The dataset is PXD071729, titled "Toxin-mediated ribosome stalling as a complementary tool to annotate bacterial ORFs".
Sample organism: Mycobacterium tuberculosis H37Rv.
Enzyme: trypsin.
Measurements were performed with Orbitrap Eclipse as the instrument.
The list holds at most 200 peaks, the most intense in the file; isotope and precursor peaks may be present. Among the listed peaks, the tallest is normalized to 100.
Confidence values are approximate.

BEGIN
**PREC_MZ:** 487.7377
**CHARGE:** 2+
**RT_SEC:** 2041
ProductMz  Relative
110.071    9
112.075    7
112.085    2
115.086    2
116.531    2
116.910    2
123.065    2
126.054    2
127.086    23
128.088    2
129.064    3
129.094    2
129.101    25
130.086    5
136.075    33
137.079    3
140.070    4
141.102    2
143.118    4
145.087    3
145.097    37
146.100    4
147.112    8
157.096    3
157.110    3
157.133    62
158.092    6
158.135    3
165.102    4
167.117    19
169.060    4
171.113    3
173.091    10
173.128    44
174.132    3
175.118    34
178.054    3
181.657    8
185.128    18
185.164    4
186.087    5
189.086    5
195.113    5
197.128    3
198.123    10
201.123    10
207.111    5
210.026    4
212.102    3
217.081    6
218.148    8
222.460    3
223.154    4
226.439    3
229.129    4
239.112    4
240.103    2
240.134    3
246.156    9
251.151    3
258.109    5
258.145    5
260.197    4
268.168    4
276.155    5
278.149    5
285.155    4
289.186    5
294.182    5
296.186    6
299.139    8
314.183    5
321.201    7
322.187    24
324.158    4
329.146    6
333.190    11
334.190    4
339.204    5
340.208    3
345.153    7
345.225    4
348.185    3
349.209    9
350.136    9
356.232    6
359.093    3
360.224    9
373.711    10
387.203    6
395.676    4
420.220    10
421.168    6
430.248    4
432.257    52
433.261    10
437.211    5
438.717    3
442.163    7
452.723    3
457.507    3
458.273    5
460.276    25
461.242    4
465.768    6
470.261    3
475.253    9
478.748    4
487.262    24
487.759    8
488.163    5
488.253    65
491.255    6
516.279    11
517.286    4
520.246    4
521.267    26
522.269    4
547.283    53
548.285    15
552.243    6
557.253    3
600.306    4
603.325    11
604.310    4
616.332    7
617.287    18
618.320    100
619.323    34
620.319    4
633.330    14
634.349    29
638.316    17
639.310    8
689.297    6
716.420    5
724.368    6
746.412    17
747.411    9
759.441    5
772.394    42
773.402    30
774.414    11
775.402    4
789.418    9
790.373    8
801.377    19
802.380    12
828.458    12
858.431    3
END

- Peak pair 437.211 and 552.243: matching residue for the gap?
  The gap comes to 115.032. The residue that fits is aspartate (D), residue mass 115.027.

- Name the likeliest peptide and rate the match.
  ALTHDDFR
Reliability: strong
Other possibilities: none

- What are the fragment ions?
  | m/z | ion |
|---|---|
| 110.071 | imm H |
| 112.085 | imm R-NH3 |
| 157.133 | a2 |
| 158.092 | y1-NH3 |
| 158.135 | a2 13C |
| 167.117 | b2-H2O |
| 175.118 | y1 |
| 185.128 | b2 |
| 268.168 | b3-H2O |
| 322.187 | y2 |
| 345.153 | y5^2 |
| 395.676 | y6^2 |
| 437.211 | y3 |
| 520.246 | b5-H2O |
| 552.243 | y4 |
| 689.297 | y5 |
Looks chimeric with: TAYYDAAAK, charge 2, m/z 487.23; its peaks: y1 147.112, b2 173.091, y2 218.148, y3 289.186, y4 360.224, y5 475.253, y6 638.316, y7 801.377